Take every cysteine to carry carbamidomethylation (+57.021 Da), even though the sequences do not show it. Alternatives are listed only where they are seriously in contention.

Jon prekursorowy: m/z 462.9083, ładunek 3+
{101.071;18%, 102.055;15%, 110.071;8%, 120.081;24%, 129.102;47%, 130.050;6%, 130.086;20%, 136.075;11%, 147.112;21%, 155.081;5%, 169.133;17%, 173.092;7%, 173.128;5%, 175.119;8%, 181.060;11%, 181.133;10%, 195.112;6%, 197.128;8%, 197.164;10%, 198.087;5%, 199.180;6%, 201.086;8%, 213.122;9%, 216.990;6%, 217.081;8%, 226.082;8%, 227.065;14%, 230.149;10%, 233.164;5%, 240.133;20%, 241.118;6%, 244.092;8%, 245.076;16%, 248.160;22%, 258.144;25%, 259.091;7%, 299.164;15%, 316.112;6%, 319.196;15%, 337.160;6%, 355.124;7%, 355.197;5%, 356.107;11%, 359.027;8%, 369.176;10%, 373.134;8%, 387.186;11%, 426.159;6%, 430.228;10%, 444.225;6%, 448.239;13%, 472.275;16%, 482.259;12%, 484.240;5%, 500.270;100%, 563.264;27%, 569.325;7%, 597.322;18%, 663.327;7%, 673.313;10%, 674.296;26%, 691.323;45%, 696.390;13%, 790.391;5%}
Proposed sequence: KEEIPVQDEATK (confidence 99%)
PTMs: none | Theoretical neutral mass: 1385.7038 Da | Error: -0.5 ppm | Share of listed intensity explained: 79% | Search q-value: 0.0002 | Protein: Protein dpy-30 homolog (bma-dpy-30, A0A0J9XYF2) | Residues: 34-45 | Taxon: Brugia malayi | Observed mass: 1385.703 Da | Order not shown by the fragments: K1-E2
Peak annotations:
mz,ion
101.071,Imm-Q
102.055,Imm-E
129.102,y1-18
130.086,y1-17
147.112,y1
155.081,AT-18 internal
169.133,PV-28 internal
173.092,AT internal
197.128,PV internal
201.086,EA internal
217.081,DE-28 internal
227.065,DE-18 internal
230.149,a2
240.133,b2-18
241.118,b2-17
244.092,QD internal
245.076,DE internal
248.160,y2
258.144,b2
259.091,EE internal
299.164,b5^2
316.112,DEA internal
319.196,y3
337.160,y6-18^2
355.124,QDE-18 internal
369.176,b3-18
373.134,QDE internal
387.186,b3
430.228,y4-18
444.225,y8^2
448.239,y4
472.275,a4
482.259,b4-18
500.270,b4
563.264,y5
569.325,a5
597.322,b5
673.313,y6-18
674.296,y6-17
691.323,y6
696.390,b6
790.391,y7

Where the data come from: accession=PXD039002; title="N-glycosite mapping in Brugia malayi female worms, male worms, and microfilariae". The sample analysed here came from Brugia malayi. Sample details: material: microfilariae; time: microfilariae; treatment: PNGase F deglycosylation in 18O water; extract: total tryptic peptides (no enrichment). Proteins were cut into peptides with trypsin. Fragmentation: HCD; instrument: Q Exactive.